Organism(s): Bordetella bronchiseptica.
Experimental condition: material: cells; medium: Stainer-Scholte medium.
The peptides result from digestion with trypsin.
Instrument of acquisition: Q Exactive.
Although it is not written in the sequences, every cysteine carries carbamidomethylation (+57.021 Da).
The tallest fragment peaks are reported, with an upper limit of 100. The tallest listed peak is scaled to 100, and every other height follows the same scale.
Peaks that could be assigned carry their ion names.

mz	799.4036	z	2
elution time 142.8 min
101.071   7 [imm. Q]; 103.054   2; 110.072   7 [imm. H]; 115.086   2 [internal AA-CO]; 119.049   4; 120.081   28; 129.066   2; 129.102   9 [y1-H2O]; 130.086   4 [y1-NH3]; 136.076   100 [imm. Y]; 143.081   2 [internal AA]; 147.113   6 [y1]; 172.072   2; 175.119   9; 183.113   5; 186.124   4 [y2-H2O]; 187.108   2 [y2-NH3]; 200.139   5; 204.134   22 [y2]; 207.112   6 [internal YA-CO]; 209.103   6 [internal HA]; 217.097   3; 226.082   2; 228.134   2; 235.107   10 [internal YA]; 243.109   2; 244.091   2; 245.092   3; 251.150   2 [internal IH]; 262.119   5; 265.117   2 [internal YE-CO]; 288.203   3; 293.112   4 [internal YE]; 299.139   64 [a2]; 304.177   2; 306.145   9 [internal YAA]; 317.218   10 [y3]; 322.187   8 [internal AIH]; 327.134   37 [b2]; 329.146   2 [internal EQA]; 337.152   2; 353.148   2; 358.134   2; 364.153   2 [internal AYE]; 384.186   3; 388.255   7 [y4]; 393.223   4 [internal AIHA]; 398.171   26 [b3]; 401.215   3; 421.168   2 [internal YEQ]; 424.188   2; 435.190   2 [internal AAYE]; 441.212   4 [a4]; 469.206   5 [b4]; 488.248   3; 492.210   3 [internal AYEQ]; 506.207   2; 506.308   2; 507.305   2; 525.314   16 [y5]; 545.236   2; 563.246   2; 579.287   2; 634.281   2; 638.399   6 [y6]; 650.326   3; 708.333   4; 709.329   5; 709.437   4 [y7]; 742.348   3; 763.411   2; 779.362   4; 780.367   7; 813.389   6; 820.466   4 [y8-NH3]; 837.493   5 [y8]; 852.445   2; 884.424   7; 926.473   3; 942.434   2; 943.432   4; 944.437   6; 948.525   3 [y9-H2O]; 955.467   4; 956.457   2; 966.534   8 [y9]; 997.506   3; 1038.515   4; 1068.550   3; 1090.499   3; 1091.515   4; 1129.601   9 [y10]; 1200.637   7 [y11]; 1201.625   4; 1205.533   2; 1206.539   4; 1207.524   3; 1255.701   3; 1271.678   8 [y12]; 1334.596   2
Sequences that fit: {"YYAAYEQAIHAIGK": "99%"}
Modified residues: none
Elemental formula: C75H108N18O21
Theoretical neutral mass: 1596.7936 Da
Precursor mass error: -0.6 ppm
Matched intensity: 68%
Backbone bonds with an ion: 12 of 13
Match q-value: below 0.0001
Protein's organism: Bordetella bronchiseptica
Neutral mass: 1596.793 Da
Order taken from the database: none